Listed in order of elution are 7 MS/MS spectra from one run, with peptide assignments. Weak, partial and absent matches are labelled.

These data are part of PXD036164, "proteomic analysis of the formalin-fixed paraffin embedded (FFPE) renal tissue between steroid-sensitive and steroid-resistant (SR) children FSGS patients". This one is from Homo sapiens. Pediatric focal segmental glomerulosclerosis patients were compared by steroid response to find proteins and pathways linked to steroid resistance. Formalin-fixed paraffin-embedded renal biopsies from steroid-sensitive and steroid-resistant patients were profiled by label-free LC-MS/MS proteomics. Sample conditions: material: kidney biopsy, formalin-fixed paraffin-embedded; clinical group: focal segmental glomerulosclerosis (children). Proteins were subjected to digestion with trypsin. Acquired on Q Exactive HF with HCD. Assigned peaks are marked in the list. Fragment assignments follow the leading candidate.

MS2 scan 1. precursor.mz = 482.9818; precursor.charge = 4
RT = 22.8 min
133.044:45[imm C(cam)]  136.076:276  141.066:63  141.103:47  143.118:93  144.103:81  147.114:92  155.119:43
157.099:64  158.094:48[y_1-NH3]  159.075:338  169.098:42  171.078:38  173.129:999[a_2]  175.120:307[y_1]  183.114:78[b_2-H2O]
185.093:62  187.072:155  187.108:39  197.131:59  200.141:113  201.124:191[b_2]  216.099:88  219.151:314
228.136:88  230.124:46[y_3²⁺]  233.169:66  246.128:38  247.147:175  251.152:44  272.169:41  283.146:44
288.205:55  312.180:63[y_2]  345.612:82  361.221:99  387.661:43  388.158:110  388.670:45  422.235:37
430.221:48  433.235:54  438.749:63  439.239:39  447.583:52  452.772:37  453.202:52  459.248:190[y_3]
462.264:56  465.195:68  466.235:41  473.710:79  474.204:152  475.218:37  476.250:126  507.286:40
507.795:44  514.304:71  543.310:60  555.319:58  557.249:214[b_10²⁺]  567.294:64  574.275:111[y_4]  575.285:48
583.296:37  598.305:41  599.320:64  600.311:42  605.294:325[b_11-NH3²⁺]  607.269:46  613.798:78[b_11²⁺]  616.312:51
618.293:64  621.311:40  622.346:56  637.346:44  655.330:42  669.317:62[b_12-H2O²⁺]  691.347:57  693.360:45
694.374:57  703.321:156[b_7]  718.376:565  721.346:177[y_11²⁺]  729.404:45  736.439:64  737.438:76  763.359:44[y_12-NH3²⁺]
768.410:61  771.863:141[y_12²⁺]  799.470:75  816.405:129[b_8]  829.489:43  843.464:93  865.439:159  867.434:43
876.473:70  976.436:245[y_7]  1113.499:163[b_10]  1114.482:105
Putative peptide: TVDATSQIHC(cam)IEDFHR
Probability: 99%
Modifications: carbamidomethylation on C10 | Precursor mass error: +7.0 ppm | Protein: Thyroid receptor-interacting protein 6 (TRIP6, Q15654)

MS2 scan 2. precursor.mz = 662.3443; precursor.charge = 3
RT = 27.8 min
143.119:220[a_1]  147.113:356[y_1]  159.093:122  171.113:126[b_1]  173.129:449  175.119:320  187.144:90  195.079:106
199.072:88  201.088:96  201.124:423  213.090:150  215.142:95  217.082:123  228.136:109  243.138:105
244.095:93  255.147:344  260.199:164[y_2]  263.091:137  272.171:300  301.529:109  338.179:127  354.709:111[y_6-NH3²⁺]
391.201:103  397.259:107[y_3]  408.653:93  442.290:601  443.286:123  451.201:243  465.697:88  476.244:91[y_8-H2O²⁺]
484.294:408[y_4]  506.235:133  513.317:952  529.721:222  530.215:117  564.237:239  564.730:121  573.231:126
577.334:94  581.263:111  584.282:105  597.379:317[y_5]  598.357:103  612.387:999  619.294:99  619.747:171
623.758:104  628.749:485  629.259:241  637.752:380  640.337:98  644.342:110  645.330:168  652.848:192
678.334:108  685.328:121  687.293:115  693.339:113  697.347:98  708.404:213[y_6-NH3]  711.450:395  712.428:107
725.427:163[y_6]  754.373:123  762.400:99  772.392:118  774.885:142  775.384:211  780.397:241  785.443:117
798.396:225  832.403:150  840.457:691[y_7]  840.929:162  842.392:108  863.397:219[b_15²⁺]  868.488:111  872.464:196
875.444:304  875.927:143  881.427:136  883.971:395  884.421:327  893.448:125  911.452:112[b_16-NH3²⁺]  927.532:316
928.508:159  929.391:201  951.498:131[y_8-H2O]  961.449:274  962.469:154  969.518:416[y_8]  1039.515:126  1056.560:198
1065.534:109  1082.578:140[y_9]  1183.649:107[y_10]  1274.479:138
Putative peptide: (cam)-ISIEMNGTLEDQLSHLK
Probability: 30%
Alternatives: ISIEM(cam)NGTLEDQLSHLK - 25%; ISIE(cam)MNGTLEDQLSHLK - 10%
The fragments leave the site open.

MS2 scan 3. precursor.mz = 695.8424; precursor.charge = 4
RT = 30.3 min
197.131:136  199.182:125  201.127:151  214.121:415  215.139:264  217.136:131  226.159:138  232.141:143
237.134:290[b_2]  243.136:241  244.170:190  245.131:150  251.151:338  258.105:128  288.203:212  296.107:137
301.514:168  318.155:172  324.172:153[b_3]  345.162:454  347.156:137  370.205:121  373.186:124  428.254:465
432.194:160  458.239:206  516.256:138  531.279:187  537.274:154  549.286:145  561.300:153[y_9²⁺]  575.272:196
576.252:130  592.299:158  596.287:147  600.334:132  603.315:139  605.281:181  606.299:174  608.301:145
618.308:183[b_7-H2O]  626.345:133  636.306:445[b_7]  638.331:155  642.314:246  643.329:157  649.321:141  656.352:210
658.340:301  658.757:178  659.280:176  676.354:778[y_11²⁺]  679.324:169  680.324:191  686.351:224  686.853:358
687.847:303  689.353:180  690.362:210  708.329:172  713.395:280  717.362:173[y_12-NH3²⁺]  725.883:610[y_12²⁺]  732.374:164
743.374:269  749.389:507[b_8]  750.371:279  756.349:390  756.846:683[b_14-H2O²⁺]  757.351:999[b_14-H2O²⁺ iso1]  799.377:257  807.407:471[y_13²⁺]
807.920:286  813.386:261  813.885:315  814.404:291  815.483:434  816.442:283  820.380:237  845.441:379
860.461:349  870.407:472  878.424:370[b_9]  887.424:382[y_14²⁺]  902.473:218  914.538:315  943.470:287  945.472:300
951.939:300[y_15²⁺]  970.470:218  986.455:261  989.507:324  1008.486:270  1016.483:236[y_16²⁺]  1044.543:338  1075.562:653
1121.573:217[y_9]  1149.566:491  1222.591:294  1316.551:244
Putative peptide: VHSPSGALEEC(cam)YVTEIDQDK(me)YAVR
Probability: 25%
Alternatives: VHSPSGALEEC(cam)YVTEID(me)QDKYAVR - 5%; VHSPSGALEEC(cam)YVTEIDQD(me)KYAVR - 5%
The fragments leave the site open.

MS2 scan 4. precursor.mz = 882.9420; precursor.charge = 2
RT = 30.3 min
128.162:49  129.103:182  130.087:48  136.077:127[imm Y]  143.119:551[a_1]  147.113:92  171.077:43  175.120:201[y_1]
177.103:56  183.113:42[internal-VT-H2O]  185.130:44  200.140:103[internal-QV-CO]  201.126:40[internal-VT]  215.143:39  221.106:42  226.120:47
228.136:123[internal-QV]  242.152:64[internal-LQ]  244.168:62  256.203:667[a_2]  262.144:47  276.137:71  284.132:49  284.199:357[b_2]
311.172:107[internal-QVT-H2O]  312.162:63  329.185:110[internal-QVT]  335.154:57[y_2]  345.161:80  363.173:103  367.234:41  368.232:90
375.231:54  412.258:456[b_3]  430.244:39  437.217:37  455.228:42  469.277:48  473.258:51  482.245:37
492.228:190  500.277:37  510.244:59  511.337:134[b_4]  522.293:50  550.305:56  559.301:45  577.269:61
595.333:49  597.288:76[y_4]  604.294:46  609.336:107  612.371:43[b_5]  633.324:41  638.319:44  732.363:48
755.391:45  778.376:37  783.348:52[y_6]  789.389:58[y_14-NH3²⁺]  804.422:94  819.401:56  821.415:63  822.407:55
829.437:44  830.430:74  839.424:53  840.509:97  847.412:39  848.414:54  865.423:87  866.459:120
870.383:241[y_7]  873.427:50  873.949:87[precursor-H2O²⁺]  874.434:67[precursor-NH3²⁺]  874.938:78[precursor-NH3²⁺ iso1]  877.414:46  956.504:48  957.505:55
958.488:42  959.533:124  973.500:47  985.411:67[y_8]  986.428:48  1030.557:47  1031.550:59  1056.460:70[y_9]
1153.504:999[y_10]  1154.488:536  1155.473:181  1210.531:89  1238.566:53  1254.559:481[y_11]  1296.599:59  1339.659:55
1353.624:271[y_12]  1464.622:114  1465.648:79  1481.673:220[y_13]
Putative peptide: (cam)-LLQVTPADSGEYVC(cam)R
Probability: 70%

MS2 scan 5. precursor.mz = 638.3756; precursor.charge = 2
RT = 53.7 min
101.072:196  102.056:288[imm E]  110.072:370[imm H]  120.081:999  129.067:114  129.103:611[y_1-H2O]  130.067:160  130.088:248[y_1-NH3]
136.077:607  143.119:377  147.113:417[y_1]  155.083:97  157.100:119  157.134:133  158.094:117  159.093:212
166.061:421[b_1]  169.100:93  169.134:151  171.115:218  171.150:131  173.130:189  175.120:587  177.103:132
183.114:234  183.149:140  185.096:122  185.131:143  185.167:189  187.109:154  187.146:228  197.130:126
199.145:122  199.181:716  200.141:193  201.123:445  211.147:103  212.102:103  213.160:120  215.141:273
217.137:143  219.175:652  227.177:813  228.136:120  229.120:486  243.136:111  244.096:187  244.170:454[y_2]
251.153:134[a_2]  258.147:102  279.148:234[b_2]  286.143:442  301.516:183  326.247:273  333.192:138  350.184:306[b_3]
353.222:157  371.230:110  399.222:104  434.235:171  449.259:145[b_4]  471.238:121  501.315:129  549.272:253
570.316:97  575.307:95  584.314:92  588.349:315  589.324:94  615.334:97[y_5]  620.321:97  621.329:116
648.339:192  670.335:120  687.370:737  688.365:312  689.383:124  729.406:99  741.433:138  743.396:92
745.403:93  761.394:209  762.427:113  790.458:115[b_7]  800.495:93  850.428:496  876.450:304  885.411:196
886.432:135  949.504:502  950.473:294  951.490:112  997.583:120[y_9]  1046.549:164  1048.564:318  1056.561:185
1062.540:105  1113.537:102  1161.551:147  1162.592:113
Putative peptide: (fo)-HIAVVLEEIPK
Probability: 35%
Alternatives: LLVVYPWTQR at M+1 - 30%
More than one peptide fits the precursor and some of the fragments.

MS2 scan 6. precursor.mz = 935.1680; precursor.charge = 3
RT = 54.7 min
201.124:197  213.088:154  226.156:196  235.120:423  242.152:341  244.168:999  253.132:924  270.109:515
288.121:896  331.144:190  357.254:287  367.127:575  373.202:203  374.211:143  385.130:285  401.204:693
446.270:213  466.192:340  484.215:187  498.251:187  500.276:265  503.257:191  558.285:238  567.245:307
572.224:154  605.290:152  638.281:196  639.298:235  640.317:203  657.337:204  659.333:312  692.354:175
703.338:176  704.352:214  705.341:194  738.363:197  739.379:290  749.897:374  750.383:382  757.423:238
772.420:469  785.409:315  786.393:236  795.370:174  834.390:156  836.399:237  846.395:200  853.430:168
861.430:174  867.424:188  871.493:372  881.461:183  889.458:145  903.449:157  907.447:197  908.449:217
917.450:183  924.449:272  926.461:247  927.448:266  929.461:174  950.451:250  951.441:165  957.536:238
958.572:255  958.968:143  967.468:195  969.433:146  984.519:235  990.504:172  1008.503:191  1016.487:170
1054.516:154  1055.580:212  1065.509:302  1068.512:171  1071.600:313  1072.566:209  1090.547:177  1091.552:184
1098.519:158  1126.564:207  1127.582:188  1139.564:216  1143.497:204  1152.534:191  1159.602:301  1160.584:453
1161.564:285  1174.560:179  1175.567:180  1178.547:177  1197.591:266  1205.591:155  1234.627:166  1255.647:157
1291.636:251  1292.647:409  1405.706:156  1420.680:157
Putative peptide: none found

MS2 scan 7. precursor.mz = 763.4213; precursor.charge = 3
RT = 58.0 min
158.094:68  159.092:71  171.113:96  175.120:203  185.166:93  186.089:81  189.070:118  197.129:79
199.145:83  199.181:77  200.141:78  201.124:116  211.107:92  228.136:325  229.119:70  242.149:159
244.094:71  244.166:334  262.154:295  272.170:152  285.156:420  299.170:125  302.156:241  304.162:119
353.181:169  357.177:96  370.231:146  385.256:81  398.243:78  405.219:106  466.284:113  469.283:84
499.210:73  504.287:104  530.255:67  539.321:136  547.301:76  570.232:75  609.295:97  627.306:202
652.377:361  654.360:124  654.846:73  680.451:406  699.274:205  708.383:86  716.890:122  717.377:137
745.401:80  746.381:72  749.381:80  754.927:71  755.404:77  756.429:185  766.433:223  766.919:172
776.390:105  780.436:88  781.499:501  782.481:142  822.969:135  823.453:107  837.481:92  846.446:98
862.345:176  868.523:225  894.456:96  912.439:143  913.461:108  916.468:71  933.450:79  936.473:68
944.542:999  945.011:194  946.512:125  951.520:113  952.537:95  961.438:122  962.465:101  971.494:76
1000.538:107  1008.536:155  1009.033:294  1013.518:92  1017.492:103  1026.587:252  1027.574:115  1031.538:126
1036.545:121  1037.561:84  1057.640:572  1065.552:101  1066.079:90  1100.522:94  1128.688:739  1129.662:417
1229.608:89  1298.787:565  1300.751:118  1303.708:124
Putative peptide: no reliable match